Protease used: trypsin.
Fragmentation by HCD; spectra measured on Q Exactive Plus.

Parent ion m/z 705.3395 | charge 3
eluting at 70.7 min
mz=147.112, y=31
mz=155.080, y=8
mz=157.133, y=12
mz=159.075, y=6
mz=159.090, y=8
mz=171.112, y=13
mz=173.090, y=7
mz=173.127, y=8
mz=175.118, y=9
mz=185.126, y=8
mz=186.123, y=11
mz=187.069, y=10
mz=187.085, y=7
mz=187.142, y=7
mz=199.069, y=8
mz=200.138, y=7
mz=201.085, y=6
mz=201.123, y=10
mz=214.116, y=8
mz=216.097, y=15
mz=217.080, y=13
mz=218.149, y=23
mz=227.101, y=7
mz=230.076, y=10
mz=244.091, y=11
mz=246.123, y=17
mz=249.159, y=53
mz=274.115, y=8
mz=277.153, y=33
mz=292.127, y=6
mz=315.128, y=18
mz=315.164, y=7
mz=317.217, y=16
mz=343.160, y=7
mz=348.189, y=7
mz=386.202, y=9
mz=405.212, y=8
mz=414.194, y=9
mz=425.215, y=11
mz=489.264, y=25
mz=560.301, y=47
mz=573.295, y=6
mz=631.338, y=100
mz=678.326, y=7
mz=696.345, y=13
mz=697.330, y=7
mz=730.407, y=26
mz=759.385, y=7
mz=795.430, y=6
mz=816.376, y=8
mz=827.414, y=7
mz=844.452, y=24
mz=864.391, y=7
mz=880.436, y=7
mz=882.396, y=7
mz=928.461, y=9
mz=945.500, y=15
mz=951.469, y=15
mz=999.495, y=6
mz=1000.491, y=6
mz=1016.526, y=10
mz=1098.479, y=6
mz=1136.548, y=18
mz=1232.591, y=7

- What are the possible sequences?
  - LYAGYGAGESEATNVAAGDVAK (99%)

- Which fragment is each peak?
  631.338 -> y7; 249.159 -> a2; 560.301 -> y6; 277.153 -> b2; 147.112 -> y1; 730.407 -> y8; 489.264 -> y5; 844.452 -> y9; 218.149 -> y2; 315.128 -> int(GAGE); 317.217 -> y3; 945.500 -> y10; 216.097 -> int(TN); 171.112 -> int(VA); 217.080 -> int(ES); 244.091 -> int(AGD); 186.123 -> int(NV-CO); 187.069 -> int(GE); 1016.526 -> y11; 201.123 -> y2-NH3; 386.202 -> int(ATNV); 928.461 -> y10-NH3; 405.212 -> b4; 155.080 -> int(AT-H2O); 214.116 -> int(NV); 199.069 -> int(ES-H2O); 200.138 -> y2-H2O; 173.090 -> int(AT); 343.160 -> int(AGDV); 864.391 -> b9-H2O; 882.396 -> b9; 315.164 -> int(TNV); 348.189 -> b3; 827.414 -> y9-NH3; 678.326 -> b7-H2O; 292.127 -> int(YAG); 1098.479 -> b11; 159.075 -> int(GE-CO); 201.085 -> int(EA); 573.295 -> y12²⁺